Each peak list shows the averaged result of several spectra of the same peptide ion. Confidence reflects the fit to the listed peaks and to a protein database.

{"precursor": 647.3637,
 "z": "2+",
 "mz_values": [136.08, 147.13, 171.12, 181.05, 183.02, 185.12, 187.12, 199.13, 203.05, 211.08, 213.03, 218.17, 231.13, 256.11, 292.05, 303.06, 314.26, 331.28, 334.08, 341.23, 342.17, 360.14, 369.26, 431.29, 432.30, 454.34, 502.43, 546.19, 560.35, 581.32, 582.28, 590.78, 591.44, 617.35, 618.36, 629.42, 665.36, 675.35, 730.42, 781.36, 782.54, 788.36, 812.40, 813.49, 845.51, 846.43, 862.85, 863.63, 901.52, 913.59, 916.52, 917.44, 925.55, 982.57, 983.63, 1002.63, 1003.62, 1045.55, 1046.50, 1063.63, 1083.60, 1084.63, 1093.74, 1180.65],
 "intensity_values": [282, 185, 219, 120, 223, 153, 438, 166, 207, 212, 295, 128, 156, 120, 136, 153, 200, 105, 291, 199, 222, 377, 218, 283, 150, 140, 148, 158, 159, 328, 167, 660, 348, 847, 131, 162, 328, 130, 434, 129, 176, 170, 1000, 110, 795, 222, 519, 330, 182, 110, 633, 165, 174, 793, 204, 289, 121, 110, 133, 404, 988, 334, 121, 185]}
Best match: LPTGIFYAQGVK
Chance of being right: 0.99
Next best: none found
PTMs: none
Matched intensity: 43%
Cleavages seen: 9 of 11
From protein: Type I restriction enzyme EcoKI methylase subunit (hsdM, P08957)
Order taken from the database: Q9-V11
Ions assigned: y1 (147.13) | y4 (431.29) | y5 (502.43) | y6 (665.36) | y7 (812.40) | y8 (925.55) | y9 (982.57) | y10 (1083.60) | y11 (1180.65) | y11++ (590.78) | b2 (211.08) | b4 (369.26) | b6 (629.42) | b8-H2O (845.51) | a4 (341.23) | a5 (454.34) | imm Y (136.08) | y7 iso1 (813.49) | b8-H2O iso1 (846.43) | y9 iso1 (983.63) | y10 iso1 (1084.63)

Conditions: The sample is from Escherichia coli. Fragmentation was carried out by HCD. Fragment masses are of low resolution, good to about 0.5 m/z.